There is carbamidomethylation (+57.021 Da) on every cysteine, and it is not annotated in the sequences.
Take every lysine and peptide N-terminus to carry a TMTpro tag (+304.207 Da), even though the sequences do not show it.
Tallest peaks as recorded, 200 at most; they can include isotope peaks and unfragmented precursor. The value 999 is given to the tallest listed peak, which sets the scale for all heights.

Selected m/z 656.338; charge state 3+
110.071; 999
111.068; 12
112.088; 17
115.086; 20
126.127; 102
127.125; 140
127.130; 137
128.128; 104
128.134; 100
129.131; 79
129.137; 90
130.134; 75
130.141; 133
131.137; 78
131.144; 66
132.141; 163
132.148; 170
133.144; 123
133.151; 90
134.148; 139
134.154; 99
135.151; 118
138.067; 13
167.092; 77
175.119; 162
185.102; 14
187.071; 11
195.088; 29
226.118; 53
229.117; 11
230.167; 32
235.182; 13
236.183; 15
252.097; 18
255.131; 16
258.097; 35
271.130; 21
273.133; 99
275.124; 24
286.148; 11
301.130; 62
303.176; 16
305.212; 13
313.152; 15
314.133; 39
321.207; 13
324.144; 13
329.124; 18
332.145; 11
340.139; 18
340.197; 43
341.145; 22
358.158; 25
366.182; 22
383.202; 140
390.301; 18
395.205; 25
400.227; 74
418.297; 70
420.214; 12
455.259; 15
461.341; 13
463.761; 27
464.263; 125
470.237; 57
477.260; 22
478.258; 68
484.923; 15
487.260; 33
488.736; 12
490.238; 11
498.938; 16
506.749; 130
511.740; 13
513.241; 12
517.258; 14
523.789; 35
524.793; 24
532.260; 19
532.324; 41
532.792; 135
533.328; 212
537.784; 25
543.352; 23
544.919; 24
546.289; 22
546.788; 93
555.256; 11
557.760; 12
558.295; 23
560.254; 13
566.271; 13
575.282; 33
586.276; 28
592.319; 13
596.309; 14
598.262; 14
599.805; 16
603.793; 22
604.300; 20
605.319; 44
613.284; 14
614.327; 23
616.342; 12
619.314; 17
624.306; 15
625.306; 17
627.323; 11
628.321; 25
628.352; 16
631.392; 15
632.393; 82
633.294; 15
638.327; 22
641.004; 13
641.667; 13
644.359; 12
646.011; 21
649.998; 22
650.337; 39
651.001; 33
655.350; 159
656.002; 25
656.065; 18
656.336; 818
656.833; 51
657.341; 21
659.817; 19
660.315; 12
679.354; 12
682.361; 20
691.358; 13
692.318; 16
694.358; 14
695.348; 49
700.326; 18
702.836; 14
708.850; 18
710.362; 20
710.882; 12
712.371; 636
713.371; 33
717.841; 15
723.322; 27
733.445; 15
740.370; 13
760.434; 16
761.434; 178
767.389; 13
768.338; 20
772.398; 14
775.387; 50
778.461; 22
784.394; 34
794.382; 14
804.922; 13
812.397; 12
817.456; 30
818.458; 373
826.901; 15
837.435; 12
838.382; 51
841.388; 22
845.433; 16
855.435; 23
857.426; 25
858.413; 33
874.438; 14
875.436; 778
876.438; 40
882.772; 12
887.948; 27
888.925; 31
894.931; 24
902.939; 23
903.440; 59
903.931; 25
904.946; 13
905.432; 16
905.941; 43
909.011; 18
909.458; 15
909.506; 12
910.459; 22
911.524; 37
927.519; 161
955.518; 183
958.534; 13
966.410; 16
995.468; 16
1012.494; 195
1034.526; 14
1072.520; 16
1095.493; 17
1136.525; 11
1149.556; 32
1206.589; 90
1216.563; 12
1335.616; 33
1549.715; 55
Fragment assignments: [(175.119, "y1 +R"), (303.176, "y2 +Q"), (400.227, "y3 +P"), (487.260, "y4 +S"), (558.295, "y5 +A"), (712.371, "y7 +GP"), (875.436, "y8 +Y"), (1012.494, "y9 +H"), (506.749, "y9^2"), (1149.556, "y10 +H"), (575.282, "y10^2"), (1206.589, "y11 +G"), (603.793, "y11^2"), (1335.616, "y12 +E"), (717.841, "y13^2 +V"), (1549.715, "y14 +D"), (418.297, "b1 +I"), (533.328, "b2 +D"), (632.393, "b3 +V"), (761.434, "b4 +E"), (818.458, "b5 +G"), (955.518, "b6 +H"), (478.258, "b6^2"), (546.788, "b7^2 +H"), (628.321, "b8^2 +Y"), (784.394, "b12^2"), (286.148, "y2-17"), (383.202, "y3-17"), (470.237, "y4-17"), (638.327, "y6-17"), (694.358, "y7-18"), (695.348, "y7-17"), (857.426, "y8-18"), (858.413, "y8-17"), (995.468, "y9-17"), (566.271, "y10-18^2"), (708.850, "y13-18^2"), (537.784, "b7-18^2"), (619.314, "b8-18^2"), (775.387, "b12-18^2"), (887.948, "b14-18^2"), (390.301, "a1"), (927.519, "a6"), (650.337, "prec-18^3"), (656.336, "prec^3"), (167.092, "int. GH-28"), (187.071, "int. EG"), (195.088, "int. GH"), (226.118, "int. PQ"), (229.117, "int. VE"), (273.133, "int. HY-28"), (275.124, "int. HH"), (301.130, "int. HY"), (313.152, "int. SPQ"), (332.145, "int. GHH"), (110.071, "H immonium"), (112.088, "R-17 immonium"), (305.212, "cleaved tag"), (126.127, "tag reporter"), (127.125, "tag reporter"), (127.130, "tag reporter"), (128.128, "tag reporter"), (128.134, "tag reporter"), (129.131, "tag reporter"), (129.137, "tag reporter"), (130.134, "tag reporter"), (130.141, "tag reporter"), (131.137, "tag reporter"), (131.144, "tag reporter"), (132.141, "tag reporter"), (132.148, "tag reporter"), (133.144, "tag reporter"), (133.151, "tag reporter"), (134.148, "tag reporter"), (134.154, "tag reporter"), (135.151, "tag reporter"), (604.300, "y11^2 13C"), (713.371, "y7 13C"), (876.438, "y8 13C")]
ID: IDVEGHHYGPASPQR
Posterior probability: 0.99
Theoretical neutral mass: 1965.9982 Da
Matched intensity: 76%
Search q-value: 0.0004
Residues the ladder does not order: G9-P10

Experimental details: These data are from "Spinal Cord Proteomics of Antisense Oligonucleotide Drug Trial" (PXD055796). Species sampled: Homo sapiens. Protein digestion was performed with trypsin. The fragmentation method was HCD, and the measurements were made on Orbitrap Astral.